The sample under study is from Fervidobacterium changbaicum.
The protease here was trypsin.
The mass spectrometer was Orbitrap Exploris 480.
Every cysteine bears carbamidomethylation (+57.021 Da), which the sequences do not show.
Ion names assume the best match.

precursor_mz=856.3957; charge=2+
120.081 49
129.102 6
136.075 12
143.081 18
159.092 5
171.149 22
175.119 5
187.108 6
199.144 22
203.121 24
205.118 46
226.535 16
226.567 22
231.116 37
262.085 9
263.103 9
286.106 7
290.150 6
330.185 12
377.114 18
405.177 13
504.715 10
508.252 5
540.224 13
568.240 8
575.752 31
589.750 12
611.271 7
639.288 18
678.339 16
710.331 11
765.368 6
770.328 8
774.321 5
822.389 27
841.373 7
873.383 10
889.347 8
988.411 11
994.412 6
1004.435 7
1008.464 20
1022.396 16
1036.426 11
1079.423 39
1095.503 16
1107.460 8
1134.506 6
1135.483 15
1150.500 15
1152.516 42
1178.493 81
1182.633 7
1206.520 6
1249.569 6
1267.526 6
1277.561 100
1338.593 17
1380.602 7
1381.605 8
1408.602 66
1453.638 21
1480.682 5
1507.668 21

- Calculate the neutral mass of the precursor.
  Computed: 1710.777 Da. Method: (m/z − 1.00728) × 2.

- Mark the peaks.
  205.118: y2+ +VS
143.081: b2+ +AA
290.150: b3+ +F
405.177: b4+ +D
568.240: b5+ +Y
1022.396: b9+
1079.423: b10+ +G
1178.493: b11+ +V
589.750: b11++
1277.561: b12+ +V
1408.602: b13+ +M
1507.668: b14+ +V
187.108: y2-H2O+
994.412: a9+
1150.500: a11+
1249.569: a12+
1380.602: a13+
171.149: internal-VV-CO
199.144: internal-VV
203.121: internal-VM-CO
231.116: internal-VM
263.103: internal-FD
330.185: internal-VVM
120.081: immonium F
136.075: immonium Y
1381.605: a13+ isotope

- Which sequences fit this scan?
  AAFDYAMDHGVVMVVS
P(correct): 0.99

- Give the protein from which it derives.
  Peptidase S8 (CBS1_04240, A0ABX5QRB4), residues 302 to 317.

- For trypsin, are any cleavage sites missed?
  Missed cleavages: none.